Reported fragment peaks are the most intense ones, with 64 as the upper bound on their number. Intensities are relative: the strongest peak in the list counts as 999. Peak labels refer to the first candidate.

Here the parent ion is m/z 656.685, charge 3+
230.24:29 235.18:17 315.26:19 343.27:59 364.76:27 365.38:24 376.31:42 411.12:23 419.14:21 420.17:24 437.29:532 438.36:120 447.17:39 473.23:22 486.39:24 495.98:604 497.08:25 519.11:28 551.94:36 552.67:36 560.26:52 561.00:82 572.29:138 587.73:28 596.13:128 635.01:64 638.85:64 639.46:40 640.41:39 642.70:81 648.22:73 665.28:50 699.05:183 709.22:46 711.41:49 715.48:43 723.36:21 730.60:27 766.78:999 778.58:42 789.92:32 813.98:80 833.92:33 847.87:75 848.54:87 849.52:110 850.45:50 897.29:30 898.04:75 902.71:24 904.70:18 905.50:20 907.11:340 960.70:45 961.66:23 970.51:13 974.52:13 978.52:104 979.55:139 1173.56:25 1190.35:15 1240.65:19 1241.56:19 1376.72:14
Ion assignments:
a1 315.26
b1 343.27
b5(2+) 364.76
y3 437.29
b7(2+) 495.98
b8(2+) 560.26
b4 572.29
b9(2+) 596.13
y5 665.28
y11(2+) 699.05
b5-NH3 711.41
b12(2+) 766.78
y6 778.58
b13(2+) 847.87
y7 849.52
y7 13C 850.45
y8 978.52
b9-NH3 1173.56
y10 1240.65
y10 13C 1241.56
Top candidate: (+229.16)-IGGDRFDEAIIN(+0.98)YVR (confidence 99%)
Chemical formula: C85[13C]4H139N22[15N]O27; Matched intensity: 61%; Bonds covered: 9 of 14; Source protein: Cell shape-determining protein MreB (mreB, P0A9X4); Taxon: Escherichia coli; Order taken from the database: G2-D4, F6-D7, I11-N12, V14-R15

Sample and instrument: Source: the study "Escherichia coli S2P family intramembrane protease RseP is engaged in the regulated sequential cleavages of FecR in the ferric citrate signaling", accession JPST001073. Organism: Escherichia coli. The sample: strain: K-12 ΔrseA ΔrseP (KK377); material: cells; extract: membrane fraction; medium: L broth with 0.4% glucose, 1 mM IPTG, 1 mM cAMP; time: mid-log phase; method: TMT 6-plex, SPS-MS3, Orbitrap Fusion Lumos, CID ion trap MS2; tmt channels: RseP wild type and RseP(E23Q) mutant, 3 replicates each. Digestion: trypsin. Fragment masses are of low resolution, good to about 0.5 m/z.